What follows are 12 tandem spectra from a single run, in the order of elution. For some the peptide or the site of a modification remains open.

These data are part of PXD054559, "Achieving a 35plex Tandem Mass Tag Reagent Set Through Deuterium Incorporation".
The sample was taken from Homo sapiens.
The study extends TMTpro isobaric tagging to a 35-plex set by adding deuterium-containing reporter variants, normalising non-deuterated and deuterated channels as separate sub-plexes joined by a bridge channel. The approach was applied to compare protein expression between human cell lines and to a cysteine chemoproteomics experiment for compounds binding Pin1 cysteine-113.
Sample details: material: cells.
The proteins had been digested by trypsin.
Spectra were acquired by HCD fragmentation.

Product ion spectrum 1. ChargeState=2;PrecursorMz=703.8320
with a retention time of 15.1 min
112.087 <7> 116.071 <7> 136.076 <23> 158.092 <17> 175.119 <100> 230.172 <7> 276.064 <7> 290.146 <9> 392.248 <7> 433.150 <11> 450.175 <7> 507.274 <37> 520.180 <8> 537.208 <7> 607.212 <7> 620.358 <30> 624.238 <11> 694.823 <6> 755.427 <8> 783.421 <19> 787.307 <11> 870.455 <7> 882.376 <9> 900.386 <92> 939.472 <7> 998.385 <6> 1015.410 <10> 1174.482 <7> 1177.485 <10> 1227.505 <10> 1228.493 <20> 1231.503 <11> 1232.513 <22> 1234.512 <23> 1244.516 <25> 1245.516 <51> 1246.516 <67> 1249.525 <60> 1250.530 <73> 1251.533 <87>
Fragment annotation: 175.119 = y1, 900.386 = y7, 507.274 = b2, 620.358 = b3, 136.076 = immonium Y, 783.421 = b4, 158.092 = y1-NH3, 624.238 = y5, 433.150 = y3-NH3, 787.307 = y6, 1015.410 = y8, 882.376 = y7-H2O, 290.146 = y2, 755.427 = a4, 520.180 = y4-NH3, 276.064 = internal C[+57.0215]D, 392.248 = b1, 450.175 = y3, 112.087 = immonium R-NH3, 537.208 = y4, 939.472 = b6-H2O, 607.212 = y5-NH3, 870.455 = b5, 694.823 = prec-H2O^2, 998.385 = y8-NH3
Sequence: [+304.2071]-SDLYSSC[+57.0215]DR
Confidence: 0.99

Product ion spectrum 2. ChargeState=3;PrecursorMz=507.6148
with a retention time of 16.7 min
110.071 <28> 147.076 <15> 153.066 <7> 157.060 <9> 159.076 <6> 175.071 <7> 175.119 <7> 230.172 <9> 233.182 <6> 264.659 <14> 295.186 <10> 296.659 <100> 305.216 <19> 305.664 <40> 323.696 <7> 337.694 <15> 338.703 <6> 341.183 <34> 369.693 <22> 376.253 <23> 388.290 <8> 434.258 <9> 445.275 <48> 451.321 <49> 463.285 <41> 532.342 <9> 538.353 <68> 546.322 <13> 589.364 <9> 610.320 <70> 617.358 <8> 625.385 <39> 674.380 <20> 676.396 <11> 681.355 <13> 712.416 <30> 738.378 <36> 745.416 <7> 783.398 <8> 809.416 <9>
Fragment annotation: 610.320 = b3, 538.353 = y2, 451.321 = y1, 445.275 = b2-H2O, 463.285 = b2, 625.385 = y3, 738.378 = b5, 712.416 = y4, 376.253 = b1, 674.380 = b5-CH4SO, 305.216 = cleaved tag, 147.076 = internal SS-CO, 546.322 = b3-CH4SO, 681.355 = b4, 157.060 = internal SS-H2O, 809.416 = b6, 617.358 = b4-CH4SO, 175.071 = internal SS, 745.416 = b6-CH4SO, 159.076 = internal AS
Sequence: [+304.2071]-ASM[+15.9949]AGASSSK[+304.2071]
Confidence: 0.99

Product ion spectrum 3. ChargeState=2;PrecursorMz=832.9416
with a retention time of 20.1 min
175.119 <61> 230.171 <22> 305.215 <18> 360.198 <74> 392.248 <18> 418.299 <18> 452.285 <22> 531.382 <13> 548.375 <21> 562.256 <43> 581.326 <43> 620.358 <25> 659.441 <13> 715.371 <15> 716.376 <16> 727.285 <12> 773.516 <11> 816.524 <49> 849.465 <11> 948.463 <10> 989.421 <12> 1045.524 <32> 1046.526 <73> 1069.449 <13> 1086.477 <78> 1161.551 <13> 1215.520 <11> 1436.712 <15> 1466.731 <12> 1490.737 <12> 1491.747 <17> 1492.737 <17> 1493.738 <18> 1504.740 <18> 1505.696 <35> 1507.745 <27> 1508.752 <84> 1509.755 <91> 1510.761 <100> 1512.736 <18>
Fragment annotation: 175.119 = y1, 1045.524 = y9, 620.358 = b3, 392.248 = b1, 305.215 = cleaved tag, 1493.738 = b11 iso3, 1492.737 = b11 iso2, 1491.747 = b11 iso1, 715.371 = y6, 1490.737 = b11, 849.465 = b5
Sequence: [+304.2071]-SIDTQTPSVQER
Confidence: 0.90
Looks chimeric with: [+304.2071]-FEPPQSDSDGQR (2+), giving 360.198 = y3, 562.256 = y5, 581.326 = b2, 989.421 = y9, 1086.477 = y10, 1215.520 = y11

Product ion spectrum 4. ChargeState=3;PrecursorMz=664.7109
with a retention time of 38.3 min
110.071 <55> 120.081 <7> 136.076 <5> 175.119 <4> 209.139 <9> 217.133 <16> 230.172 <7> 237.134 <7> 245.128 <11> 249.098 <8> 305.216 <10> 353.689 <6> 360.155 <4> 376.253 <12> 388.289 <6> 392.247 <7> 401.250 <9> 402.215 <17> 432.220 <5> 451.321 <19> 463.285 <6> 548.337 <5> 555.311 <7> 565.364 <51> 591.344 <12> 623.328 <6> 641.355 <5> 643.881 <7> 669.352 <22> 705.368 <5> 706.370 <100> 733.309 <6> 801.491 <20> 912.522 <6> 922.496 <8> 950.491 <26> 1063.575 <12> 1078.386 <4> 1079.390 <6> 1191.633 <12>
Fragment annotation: 706.370 = b4, 110.071 = immonium H, 565.364 = y2, 950.491 = b6, 801.491 = y4, 451.321 = y1, 217.133 = internal PF-CO, 1191.633 = b8, 376.253 = b1, 1063.575 = b7, 591.344 = b3, 245.128 = internal PF, 305.216 = cleaved tag, 401.250 = y4^2, 209.139 = internal HV-CO, 922.496 = a6, 643.881 = y8^2, 237.134 = internal HV, 120.081 = immonium F, 463.285 = b2, 912.522 = y5-NH3, 623.328 = internal PFLQH, 548.337 = y2-NH3, 360.155 = internal DPF
Sequence: [+304.2071]-ASQDPFLQHVNK[+304.2071]
Confidence: 0.99

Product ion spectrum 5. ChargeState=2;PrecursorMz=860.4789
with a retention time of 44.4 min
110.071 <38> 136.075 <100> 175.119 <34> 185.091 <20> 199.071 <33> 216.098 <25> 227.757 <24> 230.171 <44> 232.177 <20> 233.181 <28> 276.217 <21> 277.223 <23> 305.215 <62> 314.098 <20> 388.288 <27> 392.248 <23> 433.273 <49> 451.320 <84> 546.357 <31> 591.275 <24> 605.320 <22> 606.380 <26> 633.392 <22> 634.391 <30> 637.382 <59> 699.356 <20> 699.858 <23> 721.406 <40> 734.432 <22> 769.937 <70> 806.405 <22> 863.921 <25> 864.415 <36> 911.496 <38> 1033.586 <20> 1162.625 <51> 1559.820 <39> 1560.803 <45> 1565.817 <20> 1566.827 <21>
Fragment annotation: 451.320 = y1, 305.215 = cleaved tag, 606.380 = b3, 392.248 = b1, 734.432 = b4
Sequence: [+304.2071]-SLTQTFGDDK[+304.2071]
Confidence: 0.90

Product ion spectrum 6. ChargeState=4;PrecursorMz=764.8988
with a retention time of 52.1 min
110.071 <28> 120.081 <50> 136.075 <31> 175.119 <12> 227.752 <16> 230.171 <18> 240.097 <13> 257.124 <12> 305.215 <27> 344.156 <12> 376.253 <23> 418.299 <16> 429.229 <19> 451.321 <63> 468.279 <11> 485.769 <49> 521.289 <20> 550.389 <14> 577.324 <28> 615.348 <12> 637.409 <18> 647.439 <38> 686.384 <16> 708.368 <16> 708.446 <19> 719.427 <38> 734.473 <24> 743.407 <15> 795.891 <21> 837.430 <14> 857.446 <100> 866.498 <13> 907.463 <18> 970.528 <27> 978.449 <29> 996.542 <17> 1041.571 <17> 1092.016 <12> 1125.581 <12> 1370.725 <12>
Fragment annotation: 451.321 = y1, 120.081 = immonium F, 647.439 = y3, 577.324 = b3, 305.215 = cleaved tag, 734.473 = y4, 907.463 = b6, 708.368 = b4, 743.407 = y10-H2O^2, 550.389 = y2, 344.156 = internal QQS, 615.348 = y8-NH3^2
Sequence: [+304.2071]-TNGMQAFSQGLNEQQQQQSPVK[+304.2071]
Confidence: 0.90

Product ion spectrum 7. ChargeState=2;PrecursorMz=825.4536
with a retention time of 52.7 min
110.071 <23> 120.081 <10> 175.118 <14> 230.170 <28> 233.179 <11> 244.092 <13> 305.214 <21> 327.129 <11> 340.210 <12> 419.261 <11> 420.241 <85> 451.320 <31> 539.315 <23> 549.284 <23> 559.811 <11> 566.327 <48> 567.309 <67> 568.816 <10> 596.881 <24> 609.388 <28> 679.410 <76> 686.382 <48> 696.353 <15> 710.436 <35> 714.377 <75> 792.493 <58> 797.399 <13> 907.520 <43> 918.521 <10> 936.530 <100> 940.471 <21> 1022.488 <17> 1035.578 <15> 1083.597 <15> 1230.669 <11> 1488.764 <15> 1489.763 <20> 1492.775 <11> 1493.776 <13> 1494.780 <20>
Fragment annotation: 936.530 = y6, 420.241 = b1, 714.377 = b3, 567.309 = b2, 686.382 = a3, 710.436 = y4, 451.320 = y1, 609.388 = y3, 539.315 = a2, 940.471 = b5, 305.214 = cleaved tag, 1083.597 = y7, 1230.669 = y8, 120.081 = immonium F, 918.521 = y6-H2O
Sequence: [+304.2071]-DFFPETGTK[+304.2071]
Confidence: 0.99

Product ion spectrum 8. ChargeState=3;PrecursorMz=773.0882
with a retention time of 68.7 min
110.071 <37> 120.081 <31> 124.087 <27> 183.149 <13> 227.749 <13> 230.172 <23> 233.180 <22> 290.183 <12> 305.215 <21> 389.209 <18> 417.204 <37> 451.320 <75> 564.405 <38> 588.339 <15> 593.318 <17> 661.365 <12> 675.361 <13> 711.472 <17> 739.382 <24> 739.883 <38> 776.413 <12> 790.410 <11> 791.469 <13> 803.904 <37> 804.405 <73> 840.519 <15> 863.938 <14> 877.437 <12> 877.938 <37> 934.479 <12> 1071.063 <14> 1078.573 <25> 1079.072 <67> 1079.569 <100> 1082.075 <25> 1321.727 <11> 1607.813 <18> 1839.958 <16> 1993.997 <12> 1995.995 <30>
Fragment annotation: 451.320 = y1, 564.405 = y2, 739.883 = b11^2 iso1, 803.904 = b12^2, 120.081 = immonium F, 739.382 = b11^2, 305.215 = cleaved tag, 711.472 = y3, 840.519 = y4, 588.339 = b3-NH3, 877.437 = b13^2
Sequence: [+304.2071]-GSRPYESGPLEEFLK[+304.2071]
Confidence: 0.90

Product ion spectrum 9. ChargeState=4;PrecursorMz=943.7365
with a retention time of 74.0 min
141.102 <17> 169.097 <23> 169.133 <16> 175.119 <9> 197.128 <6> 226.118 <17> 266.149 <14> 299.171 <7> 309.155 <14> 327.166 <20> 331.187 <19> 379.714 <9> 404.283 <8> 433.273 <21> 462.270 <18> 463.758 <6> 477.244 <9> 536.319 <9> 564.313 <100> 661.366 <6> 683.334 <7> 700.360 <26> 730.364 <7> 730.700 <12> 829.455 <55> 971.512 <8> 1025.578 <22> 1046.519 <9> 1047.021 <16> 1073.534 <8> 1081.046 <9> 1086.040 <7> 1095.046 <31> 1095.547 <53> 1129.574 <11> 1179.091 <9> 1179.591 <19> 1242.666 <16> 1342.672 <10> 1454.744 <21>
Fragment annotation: 564.313 = b3, 829.455 = b6, 700.360 = y6, 169.097 = internal PA, 1025.578 = b8, 433.273 = b2, 1454.744 = y14, 327.166 = internal PAGT, 462.270 = internal PPAPV, 226.118 = internal PAG, 141.102 = internal PA-CO, 1242.666 = y12, 169.133 = internal PV-CO, 266.149 = internal PPA, 175.119 = y1, 536.319 = a3, 971.512 = y9, 683.334 = y6-NH3, 661.366 = b4, 197.128 = internal PV
Sequence: [+304.2071]-GAMPPAPVPAGTPAPPGPATMM[+15.9949]PDGTLGLTPPTTER
Confidence: 0.45
Other contenders: [+304.2071]-GAMPPAPVPAGTPAPPGPATM[+15.9949]MPDGTLGLTPPTTER - 0.40

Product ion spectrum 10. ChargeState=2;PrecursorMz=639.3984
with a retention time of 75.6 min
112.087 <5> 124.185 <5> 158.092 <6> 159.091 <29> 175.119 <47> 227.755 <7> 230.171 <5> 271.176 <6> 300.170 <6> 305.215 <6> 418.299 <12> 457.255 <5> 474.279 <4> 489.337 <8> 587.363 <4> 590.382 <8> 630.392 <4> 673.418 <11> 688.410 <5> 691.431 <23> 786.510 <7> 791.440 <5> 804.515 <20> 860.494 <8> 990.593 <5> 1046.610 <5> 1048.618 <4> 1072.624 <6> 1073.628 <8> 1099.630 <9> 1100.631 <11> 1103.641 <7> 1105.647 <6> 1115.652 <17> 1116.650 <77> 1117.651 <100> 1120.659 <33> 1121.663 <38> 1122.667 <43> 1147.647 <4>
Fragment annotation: 175.119 = y1, 159.091 = immonium W, 691.431 = b4, 804.515 = b5, 418.299 = b1, 673.418 = b4-H2O, 489.337 = b2, 590.382 = b3, 860.494 = y7, 786.510 = b5-H2O, 305.215 = cleaved tag, 271.176 = y2-NH3, 158.092 = y1-NH3, 990.593 = b6, 112.087 = immonium R-NH3, 688.410 = y5, 457.255 = y3-NH3, 587.363 = y4, 474.279 = y3, 630.392 = prec-H2O^2
Sequence: [+304.2071]-LATTLWLR
Confidence: 0.99

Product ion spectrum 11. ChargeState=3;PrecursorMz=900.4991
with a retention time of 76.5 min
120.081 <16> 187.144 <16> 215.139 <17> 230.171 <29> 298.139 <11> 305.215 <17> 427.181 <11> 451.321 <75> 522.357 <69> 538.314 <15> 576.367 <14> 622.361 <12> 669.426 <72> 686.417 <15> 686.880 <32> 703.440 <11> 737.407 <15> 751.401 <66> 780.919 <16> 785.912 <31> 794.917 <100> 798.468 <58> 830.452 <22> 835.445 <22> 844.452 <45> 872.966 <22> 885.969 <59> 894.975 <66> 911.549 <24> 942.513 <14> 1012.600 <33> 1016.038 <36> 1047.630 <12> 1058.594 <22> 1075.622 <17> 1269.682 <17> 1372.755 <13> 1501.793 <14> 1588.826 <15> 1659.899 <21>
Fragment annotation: 794.917 = b11^2, 451.321 = y1, 669.426 = y3, 522.357 = y2, 751.401 = b10^2, 894.975 = b13^2, 885.969 = b13-H2O^2, 798.468 = y4, 844.452 = b12^2, 1016.038 = b15^2, 1012.600 = y6, 686.880 = b9^2, 785.912 = b11-H2O^2, 911.549 = y5, 835.445 = b12-H2O^2, 1058.594 = b6-NH3, 1075.622 = b6, 305.215 = cleaved tag, 215.139 = internal TL, 187.144 = internal TL-CO, 120.081 = immonium F, 1588.826 = b11, 538.314 = b6^2, 686.417 = b3-NH3, 942.513 = b14-H2O^2, 1501.793 = b10, 1372.755 = b9, 622.361 = b8^2, 1047.630 = a6, 703.440 = b3, 427.181 = internal PAEE, 298.139 = internal PAE
Sequence: [+304.2071]-LERPFQPAEESVTLEFAK[+304.2071]
Confidence: 0.99

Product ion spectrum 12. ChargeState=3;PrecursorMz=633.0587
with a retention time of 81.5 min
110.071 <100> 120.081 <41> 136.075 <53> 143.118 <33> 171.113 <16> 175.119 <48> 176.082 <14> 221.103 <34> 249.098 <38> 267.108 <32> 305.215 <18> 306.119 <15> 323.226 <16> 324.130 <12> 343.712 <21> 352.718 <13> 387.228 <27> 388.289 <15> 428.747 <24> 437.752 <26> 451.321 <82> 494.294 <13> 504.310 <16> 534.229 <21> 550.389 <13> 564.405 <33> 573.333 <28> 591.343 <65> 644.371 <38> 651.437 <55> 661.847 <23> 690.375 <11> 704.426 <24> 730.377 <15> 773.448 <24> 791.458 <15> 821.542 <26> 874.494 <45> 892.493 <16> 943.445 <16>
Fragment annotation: 451.321 = y1, 591.343 = b4, 651.437 = y3, 874.494 = b7-H2O, 564.405 = y2, 573.333 = b4-H2O, 821.542 = y5, 704.426 = b5, 773.448 = b6-H2O, 305.215 = cleaved tag, 504.310 = b3, 791.458 = b6
Sequence: [+304.2071]-AGASISTLAGLSLK[+304.2071]
Confidence: 0.99